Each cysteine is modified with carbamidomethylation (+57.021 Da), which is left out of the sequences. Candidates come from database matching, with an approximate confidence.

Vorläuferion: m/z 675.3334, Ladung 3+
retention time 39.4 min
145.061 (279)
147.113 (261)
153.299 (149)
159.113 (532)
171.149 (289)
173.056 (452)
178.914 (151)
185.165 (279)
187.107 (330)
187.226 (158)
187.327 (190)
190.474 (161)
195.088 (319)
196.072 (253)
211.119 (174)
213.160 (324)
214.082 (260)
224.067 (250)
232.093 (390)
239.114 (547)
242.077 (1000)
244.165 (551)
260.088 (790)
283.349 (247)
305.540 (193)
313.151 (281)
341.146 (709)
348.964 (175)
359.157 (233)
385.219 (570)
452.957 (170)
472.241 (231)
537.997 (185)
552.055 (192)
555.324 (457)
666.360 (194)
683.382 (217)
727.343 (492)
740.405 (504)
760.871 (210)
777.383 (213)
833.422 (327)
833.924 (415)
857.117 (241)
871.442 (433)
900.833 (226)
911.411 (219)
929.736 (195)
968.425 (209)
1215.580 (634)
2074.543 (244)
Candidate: DGSVLVTHGGTEMGQGIHTK
Certainty: 99%
Modifications: none; Monoisotopic mass: 2022.9793 Da; Share of listed intensity explained: 66%; Cleavages seen: 12 of 19; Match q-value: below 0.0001
Explained peaks:
y1: 147.11
y3: 385.22
y5: 555.32
y6: 683.38
y7: 740.41
y8: 871.44
y12: 1215.58
y14 2+: 727.34
y16 2+: 833.42
b2: 173.06
b3: 260.09
b4: 359.16
b5: 472.24
y6-NH3: 666.36
b3-H2O: 242.08
b4-H2O: 341.15
a2: 145.06
a3: 232.09
internal SV-CO: 159.11
internal VL-CO: 185.17
internal SV: 187.11
internal HG: 195.09
internal TH-CO: 211.12
internal VL: 213.16
internal TH: 239.11
y16 2+ isotope: 833.92

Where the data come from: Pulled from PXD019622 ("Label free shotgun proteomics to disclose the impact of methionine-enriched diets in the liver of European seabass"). Source species: Dicentrarchus labrax. Sample details: material: liver; time: 85 days of feeding. The digesting enzyme was trypsin. Mass spectrometer used: Q Exactive.